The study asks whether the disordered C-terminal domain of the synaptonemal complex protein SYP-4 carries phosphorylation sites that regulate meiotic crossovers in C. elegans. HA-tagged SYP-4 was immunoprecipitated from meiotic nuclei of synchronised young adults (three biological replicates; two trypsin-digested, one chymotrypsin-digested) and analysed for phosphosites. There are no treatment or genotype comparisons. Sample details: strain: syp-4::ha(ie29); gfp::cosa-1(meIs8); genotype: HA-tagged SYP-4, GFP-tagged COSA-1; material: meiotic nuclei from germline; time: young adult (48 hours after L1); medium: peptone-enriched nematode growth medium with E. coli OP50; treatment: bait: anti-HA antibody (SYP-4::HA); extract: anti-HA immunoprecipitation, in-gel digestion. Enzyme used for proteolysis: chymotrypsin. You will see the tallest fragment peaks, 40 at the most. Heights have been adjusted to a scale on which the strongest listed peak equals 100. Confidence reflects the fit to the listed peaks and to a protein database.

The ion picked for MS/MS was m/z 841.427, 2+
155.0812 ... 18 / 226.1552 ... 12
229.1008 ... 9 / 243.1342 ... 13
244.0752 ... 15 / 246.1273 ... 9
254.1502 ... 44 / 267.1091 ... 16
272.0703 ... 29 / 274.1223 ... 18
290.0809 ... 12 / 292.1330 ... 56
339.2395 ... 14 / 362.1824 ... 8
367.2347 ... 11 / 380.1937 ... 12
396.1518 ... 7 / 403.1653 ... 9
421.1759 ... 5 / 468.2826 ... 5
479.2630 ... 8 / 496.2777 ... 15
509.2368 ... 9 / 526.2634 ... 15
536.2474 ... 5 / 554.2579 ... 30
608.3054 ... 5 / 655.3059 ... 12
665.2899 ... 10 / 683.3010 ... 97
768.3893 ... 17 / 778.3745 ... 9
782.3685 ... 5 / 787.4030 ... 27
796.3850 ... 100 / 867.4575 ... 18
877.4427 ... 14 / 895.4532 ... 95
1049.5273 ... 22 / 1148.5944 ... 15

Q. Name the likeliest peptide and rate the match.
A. SSLEHELVPGVIEC(cam)L (99%)

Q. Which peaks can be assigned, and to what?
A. 155.0812 (int PG); 243.1342 (int LE); 254.1502 (int VPG); 267.1091 (int EH); 272.0703 (int EC(cam)-18); 274.1223 (y2-18); 290.0809 (int EC(cam)); 292.1330 (y2); 362.1824 (int LEH-18); 367.2347 (int LVPG); 380.1937 (int LEH); 396.1518 (int EHE); 403.1653 (y3-18); 421.1759 (y3); 479.2630 (int HELV); 496.2777 (int PGVIE); 509.2368 (int LEHE); 526.2634 (a5); 536.2474 (b5-18); 554.2579 (b5); 655.3059 (a6); 665.2899 (b6-18); 683.3010 (b6); 768.3893 (a7); 778.3745 (b7-18); 787.4030 (y7); 796.3850 (b7); 867.4575 (a8); 877.4427 (b8-18); 895.4532 (b8); 1049.5273 (b10); 1148.5944 (b11)

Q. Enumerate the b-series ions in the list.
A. b5, b6, b7, b8, b10 and b11.